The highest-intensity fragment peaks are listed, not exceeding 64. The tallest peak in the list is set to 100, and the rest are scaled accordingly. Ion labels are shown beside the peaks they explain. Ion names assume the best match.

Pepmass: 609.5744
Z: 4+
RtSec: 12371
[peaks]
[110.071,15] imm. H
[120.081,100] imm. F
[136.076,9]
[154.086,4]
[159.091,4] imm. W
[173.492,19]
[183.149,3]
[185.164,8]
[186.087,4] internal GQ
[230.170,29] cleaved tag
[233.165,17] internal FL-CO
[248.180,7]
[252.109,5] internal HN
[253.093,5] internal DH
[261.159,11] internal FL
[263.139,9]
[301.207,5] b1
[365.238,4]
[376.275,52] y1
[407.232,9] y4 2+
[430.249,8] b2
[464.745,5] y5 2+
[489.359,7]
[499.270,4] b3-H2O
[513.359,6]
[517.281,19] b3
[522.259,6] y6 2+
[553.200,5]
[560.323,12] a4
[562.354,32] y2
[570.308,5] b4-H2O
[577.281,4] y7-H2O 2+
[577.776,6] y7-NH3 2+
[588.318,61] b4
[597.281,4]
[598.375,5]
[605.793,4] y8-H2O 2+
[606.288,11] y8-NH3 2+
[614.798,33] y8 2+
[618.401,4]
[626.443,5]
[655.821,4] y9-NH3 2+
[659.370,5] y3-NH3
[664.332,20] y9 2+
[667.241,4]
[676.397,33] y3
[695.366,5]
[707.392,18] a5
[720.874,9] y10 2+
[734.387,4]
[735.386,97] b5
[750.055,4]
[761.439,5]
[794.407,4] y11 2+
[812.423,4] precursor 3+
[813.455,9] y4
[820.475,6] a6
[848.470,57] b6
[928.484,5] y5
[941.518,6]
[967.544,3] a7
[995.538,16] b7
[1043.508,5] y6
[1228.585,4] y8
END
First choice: [TMT6plex]-AESAFLFLVGQDDHNWK[TMT6plex]
Reliability: 0.99
PTMs: a TMT 6/10/11-plex tag on the N-terminus and a TMT 6/10/11-plex tag on K17; Monoisotopic mass: 2434.2687 Da; Matched intensity: 86%; Neutral mass: 2434.268 Da; Order not shown by the fragments: G10-Q11

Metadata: Biological source: Sus scrofa domesticus. Sample details: strain: Large White; material: myocardial tissue. Digest: trypsin. Spectra were acquired by HCD fragmentation; the instrument was Orbitrap Fusion.